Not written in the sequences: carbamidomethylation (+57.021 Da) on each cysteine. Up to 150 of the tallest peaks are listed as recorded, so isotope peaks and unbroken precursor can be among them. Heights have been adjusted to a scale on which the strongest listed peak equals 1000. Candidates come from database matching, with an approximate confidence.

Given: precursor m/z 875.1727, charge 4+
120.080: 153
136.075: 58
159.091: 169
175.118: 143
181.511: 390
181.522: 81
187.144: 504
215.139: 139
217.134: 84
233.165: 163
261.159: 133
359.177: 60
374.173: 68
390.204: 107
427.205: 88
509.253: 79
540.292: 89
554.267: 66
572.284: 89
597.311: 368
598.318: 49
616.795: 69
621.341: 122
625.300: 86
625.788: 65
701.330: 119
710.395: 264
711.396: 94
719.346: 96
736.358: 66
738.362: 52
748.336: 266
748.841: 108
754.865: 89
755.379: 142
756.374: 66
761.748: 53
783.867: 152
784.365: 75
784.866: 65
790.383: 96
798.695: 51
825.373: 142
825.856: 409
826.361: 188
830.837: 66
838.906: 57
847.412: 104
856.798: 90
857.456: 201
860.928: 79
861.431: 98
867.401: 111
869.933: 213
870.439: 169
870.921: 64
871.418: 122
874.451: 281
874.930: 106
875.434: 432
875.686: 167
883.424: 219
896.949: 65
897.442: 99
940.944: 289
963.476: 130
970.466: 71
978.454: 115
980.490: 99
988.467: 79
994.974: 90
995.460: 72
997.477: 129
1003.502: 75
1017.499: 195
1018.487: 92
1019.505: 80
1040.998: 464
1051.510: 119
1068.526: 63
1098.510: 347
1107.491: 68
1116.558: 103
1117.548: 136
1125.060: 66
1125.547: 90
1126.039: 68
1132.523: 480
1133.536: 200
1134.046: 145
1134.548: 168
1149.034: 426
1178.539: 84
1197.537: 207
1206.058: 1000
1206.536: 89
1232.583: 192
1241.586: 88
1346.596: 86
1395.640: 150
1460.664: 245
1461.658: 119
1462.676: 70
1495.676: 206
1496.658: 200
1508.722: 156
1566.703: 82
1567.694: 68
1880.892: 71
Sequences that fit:
#1 FPNNVEPVTNHFITQWLNDVDCFLGLHDR - 99%
PTMs: only the fixed ones
Molecular formula: C158H229N43O46S
Calculated monoisotopic mass: 3496.6623 Da
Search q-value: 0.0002
Protein: Importin-7 (IPO7, O95373)
Neutral mass: 3496.662 Da
Assigned peaks: 120.080 is imm F | 159.091 is imm W | 175.118 is y1 | 217.134 is a2 | 359.177 is b3 | 427.205 is y3 | 509.253 is y8(2+) | 540.292 is y4 | 554.267 is b5-18 | 572.284 is b5 | 597.311 is y5 | 598.318 is y5 M+1 | 616.795 is b11-17(2+) | 625.300 is b11(2+) | 701.330 is b6 | 710.395 is y6 | 711.396 is y6 M+1 | 755.379 is b13(2+) | 857.456 is y7 | 860.928 is b15-18(2+) | 861.431 is b15-17(2+) | 869.933 is b15(2+) | 870.439 is b15(2+) M+1 | 870.921 is precursor-17(4+) | 871.418 is y14-18(2+) | 897.442 is b8 | 980.490 is b9-18 | 994.974 is y16(2+) | 1017.499 is y8 | 1019.505 is b17(2+) | 1051.510 is y17(2+) | 1117.548 is y28(3+) | 1125.060 is y18(2+) | 1125.547 is b19-17(2+) | 1126.039 is b19-17(2+) M+1 | 1132.523 is y9 | 1133.536 is y9 M+1 | 1134.548 is y9 M+2 | 1232.583 is b11-17 | 1241.586 is y20-18(2+) | 1346.596 is y11 | 1460.664 is y12 | 1461.658 is y12 M+1

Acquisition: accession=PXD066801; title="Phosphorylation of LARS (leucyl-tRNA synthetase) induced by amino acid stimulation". Organism: Homo sapiens. Sample conditions: strain: HEK293T; material: cells; genotype: overexpression of FLAG-tagged LARS; extract: anti-FLAG affinity purification, in-gel digest of LARS band. Proteolysis: trypsin. Spectrometer: Orbitrap Eclipse.